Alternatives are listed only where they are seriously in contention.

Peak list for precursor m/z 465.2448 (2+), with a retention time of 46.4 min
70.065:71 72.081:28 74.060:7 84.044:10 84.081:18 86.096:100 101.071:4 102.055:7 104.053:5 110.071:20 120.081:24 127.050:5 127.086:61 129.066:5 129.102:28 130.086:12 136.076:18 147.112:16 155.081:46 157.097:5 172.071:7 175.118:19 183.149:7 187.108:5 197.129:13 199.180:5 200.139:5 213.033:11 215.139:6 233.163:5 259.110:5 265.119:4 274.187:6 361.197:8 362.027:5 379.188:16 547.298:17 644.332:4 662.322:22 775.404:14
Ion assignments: 175.12 is y(1)+ +R, 361.20 is y(2)+ +W, 547.30 is y(3)+ +K(cm), 662.32 is y(4)+ +D, 775.40 is y(5)+ +L, 155.08 is b(2)+ +GP, 127.09 is a(2)+, 70.07 is Imm-P, 86.10 is Imm-L/I
Possible identities:
1) GPLDK(cm)WR - fair
Neutral mass: 928.475 Da

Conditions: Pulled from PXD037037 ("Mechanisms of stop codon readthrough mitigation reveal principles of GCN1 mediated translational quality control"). The study covers Caenorhabditis elegans and Homo sapiens. Digestion was done with trypsin. Fragmentation by HCD; spectra measured on Q Exactive HF.